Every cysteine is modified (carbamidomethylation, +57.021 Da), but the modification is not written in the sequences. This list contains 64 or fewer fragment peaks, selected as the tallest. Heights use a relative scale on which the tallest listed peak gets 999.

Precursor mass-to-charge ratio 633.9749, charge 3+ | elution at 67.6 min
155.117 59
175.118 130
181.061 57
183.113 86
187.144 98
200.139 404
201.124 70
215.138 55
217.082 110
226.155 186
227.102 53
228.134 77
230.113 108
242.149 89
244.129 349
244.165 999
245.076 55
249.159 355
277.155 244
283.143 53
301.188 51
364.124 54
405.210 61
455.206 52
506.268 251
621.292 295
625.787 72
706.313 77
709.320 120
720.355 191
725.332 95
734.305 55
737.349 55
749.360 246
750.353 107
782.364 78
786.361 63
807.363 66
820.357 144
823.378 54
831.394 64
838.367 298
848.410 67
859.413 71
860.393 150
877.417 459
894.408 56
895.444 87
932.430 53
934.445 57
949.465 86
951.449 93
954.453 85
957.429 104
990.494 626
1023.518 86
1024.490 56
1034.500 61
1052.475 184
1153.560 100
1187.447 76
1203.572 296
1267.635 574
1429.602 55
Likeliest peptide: NIQDHTEITQVDFDPK (99%)
Modified residues: none; Elemental formula: C82H126N22O30; Calculated mass: 1898.9010 Da; Precursor error: +1.0 ppm; Explained intensity: 40%; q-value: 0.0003; From protein: peptide-methionine (S)-S-oxide reductase (g.35122, A0A1B6G457); Position in protein: 73-88; Observed mass: 1898.903 Da; Residues the ladder does not order: N1-I2, Q3-T6, F13-D14
Annotated peaks:
y2: 244.165
y4: 506.268
y5: 621.292
y6: 720.355
y7: 848.410
y8: 949.465
b2: 228.134
b6: 709.320
b7: 838.367
b8: 951.449
b15^2: 877.417
y2-H2O: 226.155
y7-NH3: 831.394
y8-NH3: 932.430
b7-H2O: 820.357
b8-NH3: 934.445
b9-H2O: 1034.500
a2: 200.139

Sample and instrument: Sample conditions: organism: Cuerna striata; material: spermatostyles (pooled from several males); extract: SDS-PAGE gel slice, in-gel tryptic digest; fraction: gel slice 3. Protein cleavage by trypsin. Note that the instrument was Orbitrap Fusion Lumos.